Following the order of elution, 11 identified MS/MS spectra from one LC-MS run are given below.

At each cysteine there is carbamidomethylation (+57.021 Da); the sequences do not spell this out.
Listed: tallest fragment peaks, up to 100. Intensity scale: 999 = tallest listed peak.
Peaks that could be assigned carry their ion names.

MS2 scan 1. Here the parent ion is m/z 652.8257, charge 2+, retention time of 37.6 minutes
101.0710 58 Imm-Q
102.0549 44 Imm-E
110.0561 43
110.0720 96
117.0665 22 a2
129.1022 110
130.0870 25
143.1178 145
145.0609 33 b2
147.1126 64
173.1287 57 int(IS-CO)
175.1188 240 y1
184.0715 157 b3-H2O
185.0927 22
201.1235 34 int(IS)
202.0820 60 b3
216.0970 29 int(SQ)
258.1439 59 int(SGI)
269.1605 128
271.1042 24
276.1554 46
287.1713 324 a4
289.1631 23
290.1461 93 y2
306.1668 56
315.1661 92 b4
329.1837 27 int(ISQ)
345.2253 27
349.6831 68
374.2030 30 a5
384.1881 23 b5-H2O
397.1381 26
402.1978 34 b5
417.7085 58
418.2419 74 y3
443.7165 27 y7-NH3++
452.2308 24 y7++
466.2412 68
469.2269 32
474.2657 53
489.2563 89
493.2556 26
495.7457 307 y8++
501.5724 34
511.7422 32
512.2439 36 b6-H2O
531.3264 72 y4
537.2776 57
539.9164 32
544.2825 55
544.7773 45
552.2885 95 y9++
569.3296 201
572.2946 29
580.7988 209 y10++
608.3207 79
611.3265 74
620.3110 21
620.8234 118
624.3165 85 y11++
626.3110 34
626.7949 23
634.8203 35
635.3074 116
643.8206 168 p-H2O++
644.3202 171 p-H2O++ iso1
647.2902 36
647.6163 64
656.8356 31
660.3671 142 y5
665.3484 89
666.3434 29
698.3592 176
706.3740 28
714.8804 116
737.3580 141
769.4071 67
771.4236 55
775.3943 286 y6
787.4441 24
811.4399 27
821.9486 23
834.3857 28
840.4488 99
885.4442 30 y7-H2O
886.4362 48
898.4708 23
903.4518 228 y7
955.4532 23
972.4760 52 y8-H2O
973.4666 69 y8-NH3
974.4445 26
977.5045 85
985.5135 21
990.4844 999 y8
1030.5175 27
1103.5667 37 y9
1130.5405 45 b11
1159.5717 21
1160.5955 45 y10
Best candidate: GSGISQDELKDR (99%)
Modified residues: none
Elemental formula: C52H89N17O22
Monoisotopic mass: 1303.6368 Da
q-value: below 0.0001
Precursor neutral mass: 1303.637 Da

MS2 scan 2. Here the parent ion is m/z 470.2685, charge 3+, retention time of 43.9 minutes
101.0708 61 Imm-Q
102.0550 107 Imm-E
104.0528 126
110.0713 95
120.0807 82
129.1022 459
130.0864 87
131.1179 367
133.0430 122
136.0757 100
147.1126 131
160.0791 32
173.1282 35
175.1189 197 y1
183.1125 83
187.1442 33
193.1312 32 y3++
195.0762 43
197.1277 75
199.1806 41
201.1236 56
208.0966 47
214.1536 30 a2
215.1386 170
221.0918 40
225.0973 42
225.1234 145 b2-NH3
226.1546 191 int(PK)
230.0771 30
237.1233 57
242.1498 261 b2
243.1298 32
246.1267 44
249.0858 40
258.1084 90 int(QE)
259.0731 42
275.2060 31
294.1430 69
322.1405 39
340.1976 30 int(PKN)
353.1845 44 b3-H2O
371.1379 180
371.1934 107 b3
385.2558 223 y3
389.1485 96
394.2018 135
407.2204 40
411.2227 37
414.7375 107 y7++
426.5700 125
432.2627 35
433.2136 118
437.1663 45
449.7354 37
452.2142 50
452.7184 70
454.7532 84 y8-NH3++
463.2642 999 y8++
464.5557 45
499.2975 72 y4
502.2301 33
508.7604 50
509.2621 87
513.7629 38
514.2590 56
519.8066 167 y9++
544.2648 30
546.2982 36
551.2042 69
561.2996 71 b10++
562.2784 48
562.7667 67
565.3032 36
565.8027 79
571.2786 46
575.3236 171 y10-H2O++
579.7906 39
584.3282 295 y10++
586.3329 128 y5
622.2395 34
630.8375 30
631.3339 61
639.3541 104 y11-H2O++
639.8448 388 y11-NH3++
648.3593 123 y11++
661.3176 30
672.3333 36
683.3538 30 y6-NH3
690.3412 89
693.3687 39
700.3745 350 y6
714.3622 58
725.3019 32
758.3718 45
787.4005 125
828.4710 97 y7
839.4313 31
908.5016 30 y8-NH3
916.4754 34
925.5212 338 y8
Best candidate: LQELPKNSNPIR (99%)
Modified residues: none
Elemental formula: C61H105N19O19
Monoisotopic mass: 1407.7834 Da
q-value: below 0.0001
Precursor neutral mass: 1407.784 Da

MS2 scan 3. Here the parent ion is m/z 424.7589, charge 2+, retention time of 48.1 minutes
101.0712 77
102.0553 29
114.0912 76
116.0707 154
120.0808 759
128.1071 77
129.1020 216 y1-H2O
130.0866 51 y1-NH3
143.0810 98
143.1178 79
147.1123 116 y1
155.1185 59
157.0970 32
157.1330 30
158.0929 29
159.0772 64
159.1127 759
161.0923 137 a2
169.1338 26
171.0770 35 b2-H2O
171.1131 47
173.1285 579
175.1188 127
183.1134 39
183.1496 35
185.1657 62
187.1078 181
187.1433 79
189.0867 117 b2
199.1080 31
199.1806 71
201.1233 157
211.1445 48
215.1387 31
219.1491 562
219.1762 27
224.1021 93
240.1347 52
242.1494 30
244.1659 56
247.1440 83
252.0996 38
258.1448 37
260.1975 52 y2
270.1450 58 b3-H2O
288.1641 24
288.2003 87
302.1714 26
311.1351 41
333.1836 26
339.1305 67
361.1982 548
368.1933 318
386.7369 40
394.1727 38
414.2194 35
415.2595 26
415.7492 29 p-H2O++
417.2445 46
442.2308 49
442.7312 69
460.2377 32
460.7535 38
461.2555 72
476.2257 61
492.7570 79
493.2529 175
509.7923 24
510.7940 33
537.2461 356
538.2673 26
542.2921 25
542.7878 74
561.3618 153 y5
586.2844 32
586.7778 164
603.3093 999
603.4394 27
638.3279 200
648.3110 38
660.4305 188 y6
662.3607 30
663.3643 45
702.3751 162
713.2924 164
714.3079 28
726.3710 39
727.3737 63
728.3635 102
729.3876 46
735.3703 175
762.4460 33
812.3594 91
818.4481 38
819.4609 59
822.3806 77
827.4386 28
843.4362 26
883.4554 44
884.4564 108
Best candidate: STVSTILK (90%)
Modified residues: none
Elemental formula: C37H69N9O13
Monoisotopic mass: 847.5015 Da
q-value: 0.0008
Precursor neutral mass: 847.503 Da

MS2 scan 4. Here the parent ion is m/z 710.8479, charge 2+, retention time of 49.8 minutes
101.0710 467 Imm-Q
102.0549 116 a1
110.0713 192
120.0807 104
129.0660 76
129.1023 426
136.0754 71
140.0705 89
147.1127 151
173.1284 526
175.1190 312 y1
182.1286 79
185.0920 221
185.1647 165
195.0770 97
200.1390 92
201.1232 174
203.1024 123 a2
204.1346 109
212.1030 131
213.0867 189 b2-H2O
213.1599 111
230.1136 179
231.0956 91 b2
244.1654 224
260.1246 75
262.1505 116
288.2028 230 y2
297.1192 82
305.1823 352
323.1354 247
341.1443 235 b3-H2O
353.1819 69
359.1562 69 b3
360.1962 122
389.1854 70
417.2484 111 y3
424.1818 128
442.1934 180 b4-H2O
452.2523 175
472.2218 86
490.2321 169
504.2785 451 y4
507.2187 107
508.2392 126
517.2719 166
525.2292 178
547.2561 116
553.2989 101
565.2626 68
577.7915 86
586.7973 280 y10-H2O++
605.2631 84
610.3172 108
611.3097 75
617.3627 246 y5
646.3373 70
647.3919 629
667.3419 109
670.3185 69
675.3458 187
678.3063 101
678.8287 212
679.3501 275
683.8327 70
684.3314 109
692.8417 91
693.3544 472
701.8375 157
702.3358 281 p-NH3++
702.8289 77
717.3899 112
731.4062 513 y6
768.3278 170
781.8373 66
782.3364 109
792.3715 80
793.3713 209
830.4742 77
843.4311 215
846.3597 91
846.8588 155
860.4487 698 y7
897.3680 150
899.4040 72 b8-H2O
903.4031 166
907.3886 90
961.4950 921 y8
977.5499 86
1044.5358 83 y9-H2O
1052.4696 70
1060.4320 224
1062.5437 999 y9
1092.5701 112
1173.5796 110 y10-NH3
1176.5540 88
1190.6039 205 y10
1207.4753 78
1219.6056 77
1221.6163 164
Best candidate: ETQTTENLSELR (99%)
Modified residues: none
Elemental formula: C57H97N17O25
Monoisotopic mass: 1419.6842 Da
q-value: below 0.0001
Precursor neutral mass: 1419.681 Da
Further peaks fit a co-eluting peptide: AKEDFLADVEKR (2+), giving b2 200.1390, y6 717.3899, y7 830.4742, y8 977.5499, y9 1092.5701, y10 1221.6163

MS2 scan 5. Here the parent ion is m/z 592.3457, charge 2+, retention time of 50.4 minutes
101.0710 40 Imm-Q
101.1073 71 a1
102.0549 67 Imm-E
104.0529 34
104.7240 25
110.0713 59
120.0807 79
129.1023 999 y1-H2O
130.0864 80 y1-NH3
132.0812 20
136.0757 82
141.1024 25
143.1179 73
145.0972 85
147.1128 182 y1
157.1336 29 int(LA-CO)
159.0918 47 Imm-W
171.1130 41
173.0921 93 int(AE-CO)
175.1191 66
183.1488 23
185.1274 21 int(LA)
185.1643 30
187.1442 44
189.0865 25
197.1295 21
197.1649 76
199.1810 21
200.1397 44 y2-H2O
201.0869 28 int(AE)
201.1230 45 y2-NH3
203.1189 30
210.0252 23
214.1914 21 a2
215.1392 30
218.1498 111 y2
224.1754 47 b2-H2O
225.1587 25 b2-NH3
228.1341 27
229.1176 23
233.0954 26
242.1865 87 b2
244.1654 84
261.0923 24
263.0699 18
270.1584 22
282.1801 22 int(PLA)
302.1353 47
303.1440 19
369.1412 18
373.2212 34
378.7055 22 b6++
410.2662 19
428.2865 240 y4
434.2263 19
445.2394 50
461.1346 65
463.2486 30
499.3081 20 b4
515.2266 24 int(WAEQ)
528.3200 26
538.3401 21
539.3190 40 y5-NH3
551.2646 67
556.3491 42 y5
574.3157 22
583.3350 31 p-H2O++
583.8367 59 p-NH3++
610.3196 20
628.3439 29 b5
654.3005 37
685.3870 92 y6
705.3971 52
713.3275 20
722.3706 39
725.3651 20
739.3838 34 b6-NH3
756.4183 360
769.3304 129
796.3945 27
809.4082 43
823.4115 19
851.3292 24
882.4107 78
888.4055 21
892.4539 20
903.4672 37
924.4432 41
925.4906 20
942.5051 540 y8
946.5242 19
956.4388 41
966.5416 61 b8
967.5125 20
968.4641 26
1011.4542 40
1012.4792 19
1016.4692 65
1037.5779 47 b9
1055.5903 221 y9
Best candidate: KLWAEQPLAK (99%)
Modified residues: none
Elemental formula: C56H90N14O14
Monoisotopic mass: 1182.6761 Da
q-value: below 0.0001
Precursor neutral mass: 1182.677 Da

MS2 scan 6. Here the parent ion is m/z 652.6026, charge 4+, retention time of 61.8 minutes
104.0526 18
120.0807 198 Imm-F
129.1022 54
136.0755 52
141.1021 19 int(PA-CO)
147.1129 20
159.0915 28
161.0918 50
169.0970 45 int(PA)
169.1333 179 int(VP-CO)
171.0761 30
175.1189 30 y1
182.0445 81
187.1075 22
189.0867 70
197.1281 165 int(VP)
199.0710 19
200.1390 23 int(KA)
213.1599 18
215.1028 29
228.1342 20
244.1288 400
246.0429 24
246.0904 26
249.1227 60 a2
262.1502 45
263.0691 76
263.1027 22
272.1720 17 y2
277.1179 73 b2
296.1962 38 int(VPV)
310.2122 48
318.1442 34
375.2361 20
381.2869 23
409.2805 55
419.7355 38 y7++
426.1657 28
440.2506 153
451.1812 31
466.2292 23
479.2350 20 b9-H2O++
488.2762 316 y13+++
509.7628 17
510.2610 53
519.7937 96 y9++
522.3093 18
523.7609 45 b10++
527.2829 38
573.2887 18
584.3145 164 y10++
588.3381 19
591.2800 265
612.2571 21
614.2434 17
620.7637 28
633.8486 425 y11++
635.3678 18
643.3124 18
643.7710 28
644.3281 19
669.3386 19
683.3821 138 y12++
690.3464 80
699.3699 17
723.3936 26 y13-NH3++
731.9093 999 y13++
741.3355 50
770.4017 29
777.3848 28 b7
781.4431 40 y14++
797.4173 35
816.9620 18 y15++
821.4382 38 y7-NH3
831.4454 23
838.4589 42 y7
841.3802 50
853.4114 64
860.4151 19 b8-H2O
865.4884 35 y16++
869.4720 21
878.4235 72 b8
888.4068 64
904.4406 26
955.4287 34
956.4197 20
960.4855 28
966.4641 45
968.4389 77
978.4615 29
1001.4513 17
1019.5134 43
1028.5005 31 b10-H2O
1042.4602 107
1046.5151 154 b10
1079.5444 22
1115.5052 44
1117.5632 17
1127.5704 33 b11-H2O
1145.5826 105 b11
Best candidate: FEATKAETPAVPVVESIPANQRPR (99%)
Modified residues: none
Elemental formula: C115H187N33O36
Monoisotopic mass: 2606.3816 Da
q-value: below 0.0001
From protein: Transcription termination factor Rho (rho, A0A4Q5HGU7)
Precursor neutral mass: 2606.381 Da
Further peaks fit a co-eluting peptide: TSFDYVPEM[Oxidation]AK (2+), giving y1 147.1129, b2 189.0867, b4 451.1812, y5 591.2800, b5 614.2434, y6 690.3464, y7 853.4114, y8 968.4389, y9 1115.5052

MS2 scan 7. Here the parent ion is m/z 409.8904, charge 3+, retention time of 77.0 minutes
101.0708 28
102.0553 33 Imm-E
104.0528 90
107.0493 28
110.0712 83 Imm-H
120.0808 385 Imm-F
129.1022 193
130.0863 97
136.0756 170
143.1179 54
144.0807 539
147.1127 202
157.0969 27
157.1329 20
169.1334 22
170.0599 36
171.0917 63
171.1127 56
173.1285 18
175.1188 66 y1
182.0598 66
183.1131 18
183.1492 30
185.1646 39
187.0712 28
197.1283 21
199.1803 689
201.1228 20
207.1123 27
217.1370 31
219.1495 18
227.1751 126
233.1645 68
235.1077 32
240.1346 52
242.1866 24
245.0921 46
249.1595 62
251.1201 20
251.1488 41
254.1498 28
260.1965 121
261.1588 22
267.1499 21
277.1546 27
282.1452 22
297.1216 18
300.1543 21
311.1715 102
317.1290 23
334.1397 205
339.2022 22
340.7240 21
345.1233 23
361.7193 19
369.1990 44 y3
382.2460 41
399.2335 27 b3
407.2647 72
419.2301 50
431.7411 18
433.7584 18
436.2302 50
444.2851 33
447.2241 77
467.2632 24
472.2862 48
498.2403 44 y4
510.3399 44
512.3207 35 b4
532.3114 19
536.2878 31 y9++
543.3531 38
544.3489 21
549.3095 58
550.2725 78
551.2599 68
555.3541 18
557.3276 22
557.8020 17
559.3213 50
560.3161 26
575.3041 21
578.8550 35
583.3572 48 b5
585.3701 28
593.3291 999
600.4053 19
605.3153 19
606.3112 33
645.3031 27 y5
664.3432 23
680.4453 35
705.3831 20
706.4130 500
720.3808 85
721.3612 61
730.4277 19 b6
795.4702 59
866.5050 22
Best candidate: RLELAFEGHR (85%) or none of these (15%)
Modified residues: none
Elemental formula: C54H86N18O15
Monoisotopic mass: 1226.6520 Da
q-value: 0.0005
Precursor neutral mass: 1226.649 Da

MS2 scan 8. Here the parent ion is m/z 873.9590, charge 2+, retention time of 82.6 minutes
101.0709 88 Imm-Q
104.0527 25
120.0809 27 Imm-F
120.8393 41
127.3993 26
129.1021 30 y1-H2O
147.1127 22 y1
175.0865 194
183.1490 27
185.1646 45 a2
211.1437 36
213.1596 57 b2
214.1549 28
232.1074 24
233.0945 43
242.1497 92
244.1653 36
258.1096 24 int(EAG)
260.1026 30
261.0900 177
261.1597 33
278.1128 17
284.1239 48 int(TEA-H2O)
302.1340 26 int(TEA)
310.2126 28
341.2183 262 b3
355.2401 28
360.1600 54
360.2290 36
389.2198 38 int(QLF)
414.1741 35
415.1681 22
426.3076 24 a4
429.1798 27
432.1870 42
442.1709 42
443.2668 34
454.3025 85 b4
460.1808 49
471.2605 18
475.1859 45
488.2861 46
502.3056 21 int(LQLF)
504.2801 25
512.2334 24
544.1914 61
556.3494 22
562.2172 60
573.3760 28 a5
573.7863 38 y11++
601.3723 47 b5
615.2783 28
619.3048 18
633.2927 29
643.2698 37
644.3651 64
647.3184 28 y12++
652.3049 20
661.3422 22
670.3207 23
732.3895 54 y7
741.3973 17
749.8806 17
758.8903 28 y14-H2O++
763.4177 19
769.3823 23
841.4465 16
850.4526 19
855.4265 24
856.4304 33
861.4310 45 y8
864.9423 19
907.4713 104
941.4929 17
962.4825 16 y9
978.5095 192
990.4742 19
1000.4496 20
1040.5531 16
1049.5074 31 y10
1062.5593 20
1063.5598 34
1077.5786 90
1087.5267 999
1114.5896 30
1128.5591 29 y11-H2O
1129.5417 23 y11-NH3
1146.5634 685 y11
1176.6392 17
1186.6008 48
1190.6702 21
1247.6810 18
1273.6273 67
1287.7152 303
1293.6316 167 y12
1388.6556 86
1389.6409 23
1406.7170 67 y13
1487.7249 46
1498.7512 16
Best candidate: VLQLFPSTEAGNTLEK (90%)
Modified residues: none
Elemental formula: C78H127N19O26
Monoisotopic mass: 1745.9200 Da
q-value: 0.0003
Precursor neutral mass: 1745.903 Da
Further peaks fit a co-eluting peptide: MEVDSVPEELDEISR (2+), giving b2 261.0900, b3 360.1600, b4 475.1859, y4 504.2801, b5 562.2172, y5 619.3048, y8 990.4742, y9 1087.5267, y10 1186.6008, y11 1273.6273, y12 1388.6556, y13 1487.7249

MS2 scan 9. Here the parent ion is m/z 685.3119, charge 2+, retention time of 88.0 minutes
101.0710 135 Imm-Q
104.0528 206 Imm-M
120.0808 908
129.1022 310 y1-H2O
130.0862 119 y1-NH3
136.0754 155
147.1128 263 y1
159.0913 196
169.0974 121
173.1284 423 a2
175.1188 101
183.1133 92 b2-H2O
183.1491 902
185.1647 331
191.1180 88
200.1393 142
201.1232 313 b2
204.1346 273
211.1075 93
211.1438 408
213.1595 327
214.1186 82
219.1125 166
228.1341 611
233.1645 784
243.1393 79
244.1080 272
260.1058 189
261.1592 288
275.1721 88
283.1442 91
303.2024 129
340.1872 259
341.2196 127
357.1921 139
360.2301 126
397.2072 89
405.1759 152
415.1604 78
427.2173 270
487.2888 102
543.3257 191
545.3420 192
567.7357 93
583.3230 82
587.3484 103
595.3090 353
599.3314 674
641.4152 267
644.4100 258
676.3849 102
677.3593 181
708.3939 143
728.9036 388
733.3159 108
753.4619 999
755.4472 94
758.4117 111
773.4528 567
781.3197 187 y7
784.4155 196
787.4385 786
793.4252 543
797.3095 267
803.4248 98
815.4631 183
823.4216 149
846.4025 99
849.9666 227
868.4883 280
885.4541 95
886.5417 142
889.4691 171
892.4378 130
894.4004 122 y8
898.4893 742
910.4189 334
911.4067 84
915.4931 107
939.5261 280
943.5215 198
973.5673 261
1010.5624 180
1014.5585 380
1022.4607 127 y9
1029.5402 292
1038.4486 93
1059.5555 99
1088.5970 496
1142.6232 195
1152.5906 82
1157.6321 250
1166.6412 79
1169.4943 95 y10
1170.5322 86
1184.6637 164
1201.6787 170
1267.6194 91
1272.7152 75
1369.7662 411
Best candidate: SLM[Oxidation]QLAEDMGMK (85%) or none of these (15%)
Modified residues: oxidation on M3
Elemental formula: C55H96N14O20S3
Monoisotopic mass: 1368.6087 Da
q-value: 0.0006
Precursor neutral mass: 1368.609 Da
Further peaks fit a co-eluting peptide: IFPIESPAIDSIEVNKVGK (3+), giving y2 204.1346, b2 261.1592, y3 303.2024, y5 545.3420, y6 644.4100, y7 773.4528, y9 973.5673, y10 1088.5970, y11 1201.6787, y12 1272.7152, y13 1369.7662

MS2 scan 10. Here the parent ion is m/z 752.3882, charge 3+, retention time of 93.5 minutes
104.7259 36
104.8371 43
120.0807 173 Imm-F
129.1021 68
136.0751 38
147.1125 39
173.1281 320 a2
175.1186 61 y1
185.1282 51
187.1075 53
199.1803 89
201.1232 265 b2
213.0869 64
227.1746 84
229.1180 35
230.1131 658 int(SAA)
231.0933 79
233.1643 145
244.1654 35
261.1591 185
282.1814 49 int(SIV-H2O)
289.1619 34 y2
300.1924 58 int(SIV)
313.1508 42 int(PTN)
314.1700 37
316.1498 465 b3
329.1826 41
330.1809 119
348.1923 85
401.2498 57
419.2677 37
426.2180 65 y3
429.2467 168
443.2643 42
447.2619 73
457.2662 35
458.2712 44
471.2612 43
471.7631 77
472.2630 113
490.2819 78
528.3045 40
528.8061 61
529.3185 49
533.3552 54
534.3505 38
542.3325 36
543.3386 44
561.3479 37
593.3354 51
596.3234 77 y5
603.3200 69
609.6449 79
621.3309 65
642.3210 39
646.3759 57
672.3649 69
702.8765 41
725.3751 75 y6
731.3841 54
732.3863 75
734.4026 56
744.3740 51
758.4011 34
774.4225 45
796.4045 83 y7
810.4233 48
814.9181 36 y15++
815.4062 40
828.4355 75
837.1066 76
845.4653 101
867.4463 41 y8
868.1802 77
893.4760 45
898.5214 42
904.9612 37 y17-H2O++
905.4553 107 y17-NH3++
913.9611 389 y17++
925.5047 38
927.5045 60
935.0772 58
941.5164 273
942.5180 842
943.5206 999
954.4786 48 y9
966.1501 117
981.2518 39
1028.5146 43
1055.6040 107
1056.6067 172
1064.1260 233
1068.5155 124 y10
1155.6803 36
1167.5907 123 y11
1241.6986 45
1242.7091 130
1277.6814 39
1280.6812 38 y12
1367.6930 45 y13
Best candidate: SLDLPTNFSIVNSAAEAVHNR (99%)
Modified residues: none
Elemental formula: C97H155N29O33
Monoisotopic mass: 2254.1342 Da
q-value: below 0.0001
From protein: 4-hydroxythreonine-4-phosphate dehydrogenase PdxA (pdxA, A0A415A8P8)
Precursor neutral mass: 2254.143 Da
Further peaks fit a co-eluting peptide: FLSVLPLGGNNITR (2+), giving b2 261.1591, b3 348.1923, b4 447.2619, y7 731.3841, y9 941.5164

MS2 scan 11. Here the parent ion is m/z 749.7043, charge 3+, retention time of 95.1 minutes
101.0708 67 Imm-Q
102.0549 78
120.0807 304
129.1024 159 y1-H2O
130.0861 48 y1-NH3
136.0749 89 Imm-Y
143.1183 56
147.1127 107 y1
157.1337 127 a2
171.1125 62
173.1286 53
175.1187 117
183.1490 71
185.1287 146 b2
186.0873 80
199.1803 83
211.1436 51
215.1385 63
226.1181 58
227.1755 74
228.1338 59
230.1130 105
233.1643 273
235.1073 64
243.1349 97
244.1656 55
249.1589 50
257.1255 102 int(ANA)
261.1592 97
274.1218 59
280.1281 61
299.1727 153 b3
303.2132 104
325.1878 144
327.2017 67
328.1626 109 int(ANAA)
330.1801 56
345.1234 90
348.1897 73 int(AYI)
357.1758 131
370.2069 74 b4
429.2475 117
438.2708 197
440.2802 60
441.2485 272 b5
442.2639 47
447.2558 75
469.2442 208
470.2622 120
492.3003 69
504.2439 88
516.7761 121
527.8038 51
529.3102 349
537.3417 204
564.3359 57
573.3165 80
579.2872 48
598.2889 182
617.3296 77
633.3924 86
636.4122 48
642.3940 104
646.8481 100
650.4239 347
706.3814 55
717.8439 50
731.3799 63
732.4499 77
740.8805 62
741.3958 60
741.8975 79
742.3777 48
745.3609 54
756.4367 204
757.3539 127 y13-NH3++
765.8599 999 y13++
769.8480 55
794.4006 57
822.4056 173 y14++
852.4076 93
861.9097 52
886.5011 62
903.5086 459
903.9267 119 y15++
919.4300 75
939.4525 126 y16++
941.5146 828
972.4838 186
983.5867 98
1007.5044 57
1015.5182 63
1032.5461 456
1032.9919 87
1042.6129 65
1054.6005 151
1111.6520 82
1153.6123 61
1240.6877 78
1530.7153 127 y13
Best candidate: LANAAYIPQNDNTNKTDQQK (90%)
Modified residues: none
Elemental formula: C94H151N29O35
Monoisotopic mass: 2246.0927 Da
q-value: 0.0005
Precursor neutral mass: 2246.091 Da

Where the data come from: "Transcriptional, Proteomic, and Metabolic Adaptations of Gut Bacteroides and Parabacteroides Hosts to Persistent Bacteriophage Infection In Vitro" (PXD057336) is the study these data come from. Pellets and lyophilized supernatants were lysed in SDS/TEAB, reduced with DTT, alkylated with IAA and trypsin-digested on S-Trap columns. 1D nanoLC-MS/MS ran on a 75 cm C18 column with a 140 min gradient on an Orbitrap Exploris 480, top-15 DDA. Proteolytic enzyme: trypsin. Instrument = Orbitrap Exploris 480; fragmentation = HCD.